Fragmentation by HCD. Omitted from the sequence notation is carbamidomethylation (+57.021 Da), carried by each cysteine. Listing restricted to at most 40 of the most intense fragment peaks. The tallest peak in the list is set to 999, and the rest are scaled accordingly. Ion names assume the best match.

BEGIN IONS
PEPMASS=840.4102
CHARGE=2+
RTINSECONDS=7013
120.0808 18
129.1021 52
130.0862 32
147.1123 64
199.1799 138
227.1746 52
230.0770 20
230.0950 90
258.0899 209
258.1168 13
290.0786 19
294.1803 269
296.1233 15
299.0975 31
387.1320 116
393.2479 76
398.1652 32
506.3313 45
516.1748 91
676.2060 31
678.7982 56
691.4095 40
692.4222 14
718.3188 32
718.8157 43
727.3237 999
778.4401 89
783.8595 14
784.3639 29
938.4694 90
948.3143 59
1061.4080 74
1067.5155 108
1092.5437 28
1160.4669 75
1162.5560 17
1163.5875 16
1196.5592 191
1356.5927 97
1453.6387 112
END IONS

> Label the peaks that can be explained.
y1 at 147.1123, y2 at 294.1803, y3 at 393.2479, y4 at 506.3313, y6 at 691.4095, y7 at 778.4401, y8 at 938.4694, y9 at 1067.5155, y10 at 1196.5592, y11 at 1356.5927, y11++ at 678.7982, y12 at 1453.6387, y12++ at 727.3237, y13++ at 783.8595, b2 at 227.1746, y1-H2O at 129.1021, y1-NH3 at 130.0862, y12-H2O++ at 718.3188, y12-NH3++ at 718.8157, a2 at 199.1799, internal PC-CO at 230.0950, internal PC at 258.0899, internal CE at 290.0786, internal PCE at 387.1320, internal PCEE at 516.1748, internal PCEEC at 676.2060, imm(F) at 120.0808

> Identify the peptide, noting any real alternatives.
  LLPCEECSGQLVFK: almost certain, 99%

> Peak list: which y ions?
y1, y2, y3, y4, y6, y7, y8, y9, y10, y11, y12 and y13.

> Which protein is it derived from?
Poly [ADP-ribose] polymerase 1 (PARP1, P09874), residues 292 to 305.